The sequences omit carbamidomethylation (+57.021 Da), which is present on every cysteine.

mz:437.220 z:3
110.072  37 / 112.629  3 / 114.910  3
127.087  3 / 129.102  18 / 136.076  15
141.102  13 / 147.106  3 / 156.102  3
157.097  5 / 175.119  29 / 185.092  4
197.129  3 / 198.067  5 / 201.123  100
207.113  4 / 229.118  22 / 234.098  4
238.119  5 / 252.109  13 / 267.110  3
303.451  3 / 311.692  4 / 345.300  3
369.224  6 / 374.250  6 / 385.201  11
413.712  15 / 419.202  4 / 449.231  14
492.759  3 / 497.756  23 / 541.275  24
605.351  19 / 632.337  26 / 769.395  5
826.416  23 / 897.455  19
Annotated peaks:
175.119: y1+ +R
374.250: y3+ +AK
632.337: y5+ +EE
769.395: y6+ +H
385.201: y6++
826.416: y7+ +G
413.712: y7++
897.455: y8+ +A
449.231: y8++
497.756: y9++ +P
541.275: y10++ +S
229.118: b2+ +DL
201.123: a2+
157.097: int(SP-CO)
185.092: int(SP)
267.110: int(HE)
110.072: H immonium
Proposed sequence: DLSPAGHEEAKR - very high
Modified residues: none | Formula: C54H88N18O20 | Monoisotopic mass: 1308.6422 Da | Share of listed intensity explained: 72% | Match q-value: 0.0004

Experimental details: In terms of species, the sample is from Homo sapiens. Sample details: material: sputum. Cleavage enzyme: trypsin. Mass spectrometer: Q Exactive HF.